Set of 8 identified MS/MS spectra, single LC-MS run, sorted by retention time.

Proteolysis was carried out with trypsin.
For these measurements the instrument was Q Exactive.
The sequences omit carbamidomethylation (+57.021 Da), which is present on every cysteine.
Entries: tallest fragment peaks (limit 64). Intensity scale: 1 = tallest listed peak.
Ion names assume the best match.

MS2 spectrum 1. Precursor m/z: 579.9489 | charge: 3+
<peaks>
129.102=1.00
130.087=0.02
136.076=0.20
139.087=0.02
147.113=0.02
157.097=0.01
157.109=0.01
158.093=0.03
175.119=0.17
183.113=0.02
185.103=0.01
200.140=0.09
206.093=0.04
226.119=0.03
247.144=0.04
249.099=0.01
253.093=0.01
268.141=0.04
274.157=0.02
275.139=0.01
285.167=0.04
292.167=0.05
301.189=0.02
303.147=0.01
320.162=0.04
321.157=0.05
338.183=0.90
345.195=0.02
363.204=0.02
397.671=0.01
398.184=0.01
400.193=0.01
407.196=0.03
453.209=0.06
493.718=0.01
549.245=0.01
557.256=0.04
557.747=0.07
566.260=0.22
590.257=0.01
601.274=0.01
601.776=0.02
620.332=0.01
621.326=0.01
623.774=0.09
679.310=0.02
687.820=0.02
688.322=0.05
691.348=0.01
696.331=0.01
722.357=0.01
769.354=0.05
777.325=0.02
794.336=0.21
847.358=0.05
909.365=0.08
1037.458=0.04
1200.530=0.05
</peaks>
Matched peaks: 175.119 is y1 +R, 338.183 is y2 +Y, 453.209 is y3 +D, 847.358 is y6 +PCH, 566.260 is y8^2 +QR, 623.774 is y9^2 +D, 687.820 is y10^2 +K, 769.354 is y11^2 +Y, 200.140 is b2 +AK, 363.204 is b3 +Y, 157.109 is y1-H2O, 158.093 is y1-NH3, 321.157 is y2-NH3, 493.718 is y7-NH3^2, 557.256 is y8-H2O^2, 557.747 is y8-NH3^2, 679.310 is y10-NH3^2, 183.113 is b2-NH3, 345.195 is b3-H2O, 253.093 is HD internal, 285.167 is QR internal, 292.167 is KY internal, 400.193 is DQR internal, 407.196 is YKD internal, 136.076 is imm. Y, 688.322 is y10^2 13C
Peptide candidates:
- AKYKDQRPCHDYR with an M+1 precursor | 99%
Formula: C74H113N25O22S | Bonds covered: 8 of 12 | Precursor neutral mass: 1736.825 Da (M+1 peak)

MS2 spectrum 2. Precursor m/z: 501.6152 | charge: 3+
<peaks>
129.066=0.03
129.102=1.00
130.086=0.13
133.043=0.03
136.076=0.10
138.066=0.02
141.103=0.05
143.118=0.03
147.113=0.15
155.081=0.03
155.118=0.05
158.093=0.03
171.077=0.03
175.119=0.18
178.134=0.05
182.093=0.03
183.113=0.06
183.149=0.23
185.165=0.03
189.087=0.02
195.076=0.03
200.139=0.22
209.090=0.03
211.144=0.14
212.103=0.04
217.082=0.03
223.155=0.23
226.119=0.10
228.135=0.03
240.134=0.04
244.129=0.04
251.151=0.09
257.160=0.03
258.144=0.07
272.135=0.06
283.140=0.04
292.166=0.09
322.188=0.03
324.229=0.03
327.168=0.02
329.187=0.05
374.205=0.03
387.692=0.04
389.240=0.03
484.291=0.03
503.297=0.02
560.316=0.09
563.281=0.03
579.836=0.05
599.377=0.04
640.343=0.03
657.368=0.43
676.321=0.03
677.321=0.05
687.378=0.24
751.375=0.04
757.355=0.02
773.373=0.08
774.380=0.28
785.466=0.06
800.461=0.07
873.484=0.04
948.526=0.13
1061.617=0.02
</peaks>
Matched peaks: 175.119 is y1 +R, 503.297 is y4 +QTV, 560.316 is y5 +G, 657.368 is y6 +P, 329.187 is y6^2, 785.466 is y7 +K, 948.526 is y8 +Y, 1061.617 is y9 +I, 579.836 is y10^2 +P, 217.082 is b2 +TD, 158.093 is y1-NH3, 257.160 is y2-NH3, 640.343 is y6-NH3, 327.168 is b3-H2O, 189.087 is a2, 283.140 is PGQ internal, 374.205 is PIY internal, 136.076 is imm. Y
Peptide candidates:
- TDKPIYKPGQTVR | 99%
Formula: C67H111N19O20 | Bonds covered: 9 of 12 | Precursor neutral mass: 1501.824 Da

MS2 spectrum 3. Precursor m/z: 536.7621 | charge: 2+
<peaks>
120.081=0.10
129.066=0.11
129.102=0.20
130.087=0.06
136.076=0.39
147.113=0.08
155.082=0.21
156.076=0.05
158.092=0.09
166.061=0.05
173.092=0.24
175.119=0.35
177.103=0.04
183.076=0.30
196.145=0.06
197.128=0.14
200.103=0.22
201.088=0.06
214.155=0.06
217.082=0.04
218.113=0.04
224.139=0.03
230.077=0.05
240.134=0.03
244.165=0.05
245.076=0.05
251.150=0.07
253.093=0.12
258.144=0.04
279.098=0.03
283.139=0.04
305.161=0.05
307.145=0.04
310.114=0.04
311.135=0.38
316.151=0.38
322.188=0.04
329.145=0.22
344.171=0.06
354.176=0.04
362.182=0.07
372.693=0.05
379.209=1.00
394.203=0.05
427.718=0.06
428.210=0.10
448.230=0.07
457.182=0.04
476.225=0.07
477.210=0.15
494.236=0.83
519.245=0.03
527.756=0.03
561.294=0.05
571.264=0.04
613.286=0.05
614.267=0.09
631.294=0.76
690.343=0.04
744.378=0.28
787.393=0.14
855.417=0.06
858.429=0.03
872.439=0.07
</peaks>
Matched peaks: 175.119 is y1 +R, 322.188 is y2 +F, 379.209 is y3 +G, 494.236 is y4 +D, 631.294 is y5 +H, 316.151 is y5^2, 744.378 is y6 +I, 372.693 is y6^2, 872.439 is y7 +Q, 201.088 is b2 +EA, 329.145 is b3 +Q, 158.092 is y1-NH3, 305.161 is y2-NH3, 362.182 is y3-NH3, 476.225 is y4-H2O, 477.210 is y4-NH3, 613.286 is y5-H2O, 614.267 is y5-NH3, 307.145 is y5-H2O^2, 855.417 is y7-NH3, 427.718 is y7-H2O^2, 428.210 is y7-NH3^2, 183.076 is b2-H2O, 311.135 is b3-H2O, 173.092 is a2, 527.756 is precursor-H2O^2, 200.103 is AQ internal, 251.150 is IH internal, 253.093 is HD internal, 310.114 is HDG internal, 457.182 is HDGF internal, 120.081 is imm. F
Peptide candidates:
- EAQIHDGFR | 99%
Formula: C46H69N15O15 | Bonds covered: 7 of 8 | Precursor neutral mass: 1071.510 Da

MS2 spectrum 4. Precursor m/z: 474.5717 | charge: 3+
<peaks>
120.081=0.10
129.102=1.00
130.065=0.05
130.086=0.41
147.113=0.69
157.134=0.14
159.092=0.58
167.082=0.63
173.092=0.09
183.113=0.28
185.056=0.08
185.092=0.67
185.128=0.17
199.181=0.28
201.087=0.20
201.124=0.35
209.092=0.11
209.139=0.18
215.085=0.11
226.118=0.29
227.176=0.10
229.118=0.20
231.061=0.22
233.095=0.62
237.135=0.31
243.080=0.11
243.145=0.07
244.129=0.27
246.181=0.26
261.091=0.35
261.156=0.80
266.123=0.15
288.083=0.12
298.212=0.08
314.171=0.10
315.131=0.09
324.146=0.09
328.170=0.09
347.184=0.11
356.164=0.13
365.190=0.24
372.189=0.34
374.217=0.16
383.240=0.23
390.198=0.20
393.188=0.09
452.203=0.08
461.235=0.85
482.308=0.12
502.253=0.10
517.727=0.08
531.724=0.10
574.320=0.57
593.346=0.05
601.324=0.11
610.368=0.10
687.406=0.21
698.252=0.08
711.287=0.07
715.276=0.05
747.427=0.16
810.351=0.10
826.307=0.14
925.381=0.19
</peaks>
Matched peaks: 147.113 is y1 +K, 246.181 is y2 +V, 383.240 is y3 +H, 482.308 is y4 +V, 610.368 is y5 +Q, 747.427 is y6 +H, 374.217 is y6^2, 229.118 is b2 +LD, 129.102 is y1-H2O, 130.086 is y1-NH3, 593.346 is y5-NH3, 201.124 is a2, 288.083 is DDG internal, 365.190 is HQV internal, 452.203 is WHQ internal, 502.253 is HQVH internal, 159.092 is imm. W
Peptide candidates:
- LDDGSWHQVHVK with an M+1 precursor | 99%
Formula: C63H93N19O19 | Bonds covered: 7 of 11 | Precursor neutral mass: 1420.693 Da (M+1 peak)

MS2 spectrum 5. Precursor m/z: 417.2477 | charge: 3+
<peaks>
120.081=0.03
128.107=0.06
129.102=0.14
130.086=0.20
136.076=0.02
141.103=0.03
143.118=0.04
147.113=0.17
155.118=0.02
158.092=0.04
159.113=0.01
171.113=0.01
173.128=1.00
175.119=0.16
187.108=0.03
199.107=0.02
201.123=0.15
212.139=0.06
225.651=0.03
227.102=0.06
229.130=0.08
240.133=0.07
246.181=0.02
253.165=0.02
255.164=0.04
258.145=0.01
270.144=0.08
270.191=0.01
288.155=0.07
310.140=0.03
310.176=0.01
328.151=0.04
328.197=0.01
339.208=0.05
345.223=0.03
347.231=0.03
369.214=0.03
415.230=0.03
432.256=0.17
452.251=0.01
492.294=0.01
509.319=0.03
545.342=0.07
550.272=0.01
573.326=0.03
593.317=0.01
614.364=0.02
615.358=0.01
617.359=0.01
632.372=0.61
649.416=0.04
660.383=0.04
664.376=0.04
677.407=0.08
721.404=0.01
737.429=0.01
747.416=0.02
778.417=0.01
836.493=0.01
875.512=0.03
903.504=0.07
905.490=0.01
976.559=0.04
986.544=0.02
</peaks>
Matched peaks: 147.113 is y1 +K, 246.181 is y2 +V, 347.231 is y3 +T, 573.326 is y5 +PE, 240.133 is b2 +[Delta:H(2)C(2)]-VN, 509.319 is b4 +IR, 255.164 is b4^2, 677.407 is b6 +PA, 339.208 is b6^2, 903.504 is b8 +PE, 452.251 is b8^2, 129.102 is y1-H2O, 130.086 is y1-NH3, 492.294 is b4-NH3, 660.383 is b6-NH3, 986.544 is b9-H2O, 212.139 is a2, 649.416 is a6, 875.512 is a8, 310.140 is PET-H2O internal, 328.151 is PET internal
Peptide candidates:
- [Delta:H(2)C(2)]-VNIRPAPETVK | 85%
- anything else | 15%
Bonds covered: 6 of 10 | Precursor neutral mass: 1248.721 Da

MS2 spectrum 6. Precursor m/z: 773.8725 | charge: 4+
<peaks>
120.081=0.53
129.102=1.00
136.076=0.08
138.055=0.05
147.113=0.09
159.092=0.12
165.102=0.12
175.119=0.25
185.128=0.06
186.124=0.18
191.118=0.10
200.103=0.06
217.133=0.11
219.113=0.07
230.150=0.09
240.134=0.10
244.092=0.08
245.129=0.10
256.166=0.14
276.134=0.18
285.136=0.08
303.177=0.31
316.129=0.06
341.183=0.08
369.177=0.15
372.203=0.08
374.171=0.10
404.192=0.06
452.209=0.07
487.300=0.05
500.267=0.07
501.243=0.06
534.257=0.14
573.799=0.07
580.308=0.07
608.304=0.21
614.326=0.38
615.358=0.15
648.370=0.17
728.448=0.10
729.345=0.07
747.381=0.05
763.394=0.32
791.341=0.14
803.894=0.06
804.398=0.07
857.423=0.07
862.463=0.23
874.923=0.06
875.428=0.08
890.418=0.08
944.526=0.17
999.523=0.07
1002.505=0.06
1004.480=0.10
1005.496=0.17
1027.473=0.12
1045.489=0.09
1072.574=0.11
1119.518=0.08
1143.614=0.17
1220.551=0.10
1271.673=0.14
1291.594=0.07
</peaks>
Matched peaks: 175.119 is y1 +R, 648.370 is y6, 763.394 is y7 +D, 862.463 is y8 +V, 999.523 is y9 +H, 500.267 is y9^2, 573.799 is y10^2 +F, 874.923 is y15^2, 1045.489 is y18^2 +PEN[Deamidated], 186.124 is b2 +GK, 372.203 is b3 +W, 501.243 is b4 +E, 1002.505 is b8, 374.171 is PFE internal, 120.081 is imm. F, 159.092 is imm. W, 875.428 is y15^2 13C
Peptide candidates:
- GKWEKPFEPEN[Deamidated]TKEEDFHVDATTTVR with an M+1 precursor | 90%
Formula: C137H203N35O47 | Bonds covered: 11 of 25 | Precursor neutral mass: 3091.461 Da (M+1 peak)

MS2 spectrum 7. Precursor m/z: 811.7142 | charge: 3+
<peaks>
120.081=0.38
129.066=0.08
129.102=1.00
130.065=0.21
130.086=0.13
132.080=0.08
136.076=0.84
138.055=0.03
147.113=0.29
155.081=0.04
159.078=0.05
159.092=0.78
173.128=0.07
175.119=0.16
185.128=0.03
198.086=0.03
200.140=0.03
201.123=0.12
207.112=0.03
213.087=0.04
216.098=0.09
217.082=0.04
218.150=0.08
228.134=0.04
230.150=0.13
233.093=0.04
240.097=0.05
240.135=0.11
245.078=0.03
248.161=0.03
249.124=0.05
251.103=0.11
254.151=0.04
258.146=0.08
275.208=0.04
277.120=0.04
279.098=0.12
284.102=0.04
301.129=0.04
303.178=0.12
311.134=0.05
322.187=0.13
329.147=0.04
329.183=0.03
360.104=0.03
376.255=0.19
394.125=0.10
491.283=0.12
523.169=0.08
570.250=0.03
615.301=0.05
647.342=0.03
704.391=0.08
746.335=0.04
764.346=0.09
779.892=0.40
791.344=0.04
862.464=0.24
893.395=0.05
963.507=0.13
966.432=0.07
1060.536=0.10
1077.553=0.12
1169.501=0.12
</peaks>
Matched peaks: 147.113 is y1 +K, 275.208 is y2 +K, 376.255 is y3 +T, 491.283 is y4 +D, 704.391 is y6 +NV, 862.464 is y8 +GT, 963.507 is y9 +T, 1077.553 is y10 +N, 279.098 is b2 +YD, 394.125 is b3 +D, 523.169 is b4 +E, 764.346 is b6 +KI, 893.395 is b7 +E, 1169.501 is b9 +FE, 129.102 is y1-H2O, 130.086 is y1-NH3, 1060.536 is y10-NH3, 746.335 is b6-H2O, 251.103 is a2, 159.078 is TG internal, 198.086 is NT-H2O internal, 216.098 is NT internal, 217.082 is DT internal, 230.150 is TK internal, 240.135 is EK-H2O internal, 245.078 is DE internal, 249.124 is EF-CO internal, 258.146 is EK internal, 277.120 is EF internal, 301.129 is WN internal, 329.147 is NVD internal, 360.104 is DDE internal, 120.081 is imm. F, 136.076 is imm. Y, 159.092 is imm. W
Peptide candidates:
- YDDEKIEFEWNTGTNVDTKK with an M+1 precursor | 99%
Formula: C107H158N26O39 | Bonds covered: 14 of 19 | Precursor neutral mass: 2432.121 Da (M+1 peak)

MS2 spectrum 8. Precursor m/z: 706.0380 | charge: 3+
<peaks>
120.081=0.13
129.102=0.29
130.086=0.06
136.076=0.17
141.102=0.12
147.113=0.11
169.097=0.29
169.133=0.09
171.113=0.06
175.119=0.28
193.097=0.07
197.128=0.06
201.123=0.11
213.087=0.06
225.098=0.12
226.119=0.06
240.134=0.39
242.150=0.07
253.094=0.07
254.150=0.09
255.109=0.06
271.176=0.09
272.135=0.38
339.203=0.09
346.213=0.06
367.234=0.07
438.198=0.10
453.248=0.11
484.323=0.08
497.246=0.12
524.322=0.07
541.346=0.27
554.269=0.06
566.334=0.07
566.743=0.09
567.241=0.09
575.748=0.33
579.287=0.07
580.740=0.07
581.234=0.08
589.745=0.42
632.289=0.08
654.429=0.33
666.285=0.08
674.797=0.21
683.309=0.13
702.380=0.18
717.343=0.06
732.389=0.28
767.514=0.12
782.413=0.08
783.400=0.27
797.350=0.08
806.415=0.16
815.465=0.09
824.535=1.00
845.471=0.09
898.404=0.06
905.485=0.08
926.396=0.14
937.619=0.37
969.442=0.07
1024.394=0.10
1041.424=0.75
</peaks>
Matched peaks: 175.119 is y1 +R, 484.323 is y4 +PVI, 541.346 is y5 +G, 271.176 is y5^2, 654.429 is y6 +L, 767.514 is y7 +I, 824.535 is y8 +G, 937.619 is y9 +L, 272.135 is b2 +RD, 497.246 is b4 +PQ, 554.269 is b5 +G, 683.309 is b6 +E, 797.350 is b7 +N, 926.396 is b8 +E, 1041.424 is b9 +D, 589.745 is b10^2 +H, 674.797 is b12^2 +LG, 524.322 is y5-NH3, 255.109 is b2-NH3, 666.285 is b6-NH3, 1024.394 is b9-NH3, 580.740 is b10-H2O^2, 581.234 is b10-NH3^2, 898.404 is a8, 169.133 is PV-CO internal, 171.113 is LG internal, 197.128 is PV internal, 213.087 is DP internal, 225.098 is DH-CO internal, 226.119 is PQ internal, 253.094 is DH internal, 254.150 is GPV internal, 367.234 is LGPV internal
Peptide candidates:
- RDPQGENEDHLGILGPVIR with an M+1 precursor | 99%
Formula: C90H147N29O30 | Bonds covered: 14 of 18 | Precursor neutral mass: 2115.092 Da (M+1 peak)